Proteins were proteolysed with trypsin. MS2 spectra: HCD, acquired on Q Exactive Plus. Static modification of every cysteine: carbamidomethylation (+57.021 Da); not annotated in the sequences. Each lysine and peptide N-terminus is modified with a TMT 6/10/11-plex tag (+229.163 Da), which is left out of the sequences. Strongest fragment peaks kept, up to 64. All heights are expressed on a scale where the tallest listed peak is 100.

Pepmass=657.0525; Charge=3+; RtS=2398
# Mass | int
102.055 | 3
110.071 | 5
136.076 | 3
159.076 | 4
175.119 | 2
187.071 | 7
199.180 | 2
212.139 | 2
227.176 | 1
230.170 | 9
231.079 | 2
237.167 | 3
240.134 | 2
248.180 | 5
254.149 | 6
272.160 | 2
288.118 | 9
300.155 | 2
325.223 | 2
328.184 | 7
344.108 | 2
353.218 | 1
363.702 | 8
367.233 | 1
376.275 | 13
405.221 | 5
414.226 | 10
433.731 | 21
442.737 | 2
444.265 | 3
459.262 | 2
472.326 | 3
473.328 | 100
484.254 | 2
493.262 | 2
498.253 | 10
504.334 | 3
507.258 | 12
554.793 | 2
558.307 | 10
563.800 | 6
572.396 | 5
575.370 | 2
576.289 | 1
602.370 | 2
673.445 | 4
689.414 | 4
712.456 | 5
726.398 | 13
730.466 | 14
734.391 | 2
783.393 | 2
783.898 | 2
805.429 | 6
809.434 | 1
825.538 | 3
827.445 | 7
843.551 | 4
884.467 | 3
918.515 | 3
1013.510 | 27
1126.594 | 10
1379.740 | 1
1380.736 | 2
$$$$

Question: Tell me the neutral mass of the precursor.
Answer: From (m/z − 1.00728) × 3 we get 1968.136 Da.

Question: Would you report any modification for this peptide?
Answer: No, there is none to report.

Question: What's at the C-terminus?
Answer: The residue is lysine (K).

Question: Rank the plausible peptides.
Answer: VDNPATGEIIGTVPK (prob. 0.99)

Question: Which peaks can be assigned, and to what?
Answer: 102.055: immonium E; 159.076: int(TG); 187.071: int(GE); 199.180: int(II-CO); 227.176: int(II); 230.170: whole tag; 237.167: y2++; 254.149: int(IGT-H2O); 272.160: int(IGT); 288.118: int(TGE); 300.155: int(GEI); 376.275: y1+; 444.265: b2+; 473.328: y2+; 558.307: b3+; 572.396: y3+; 673.445: y4+; 712.456: y5-H2O+; 726.398: b5+; 730.466: y5+; 809.434: b6-H2O+; 825.538: y6-H2O+; 827.445: b6+; 843.551: y6+; 884.467: b7+; 1013.510: b8+; 1126.594: b9+; 1379.740: b12-H2O+; 1380.736: b12-H2O+ M+1

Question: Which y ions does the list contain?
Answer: y1, y2, y3, y4, y5 and y6.

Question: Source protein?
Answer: NAD-dependent succinate-semialdehyde dehydrogenase (E8L03_12725, A0ABX6NGP5), residues 30 to 44 (shared; other genes: 1).

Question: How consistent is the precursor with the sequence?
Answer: The calculated m/z equals 657.0505; accordingly, the error equals +3.0 ppm.

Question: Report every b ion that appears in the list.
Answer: b2, b3, b5, b6, b7, b8 and b9.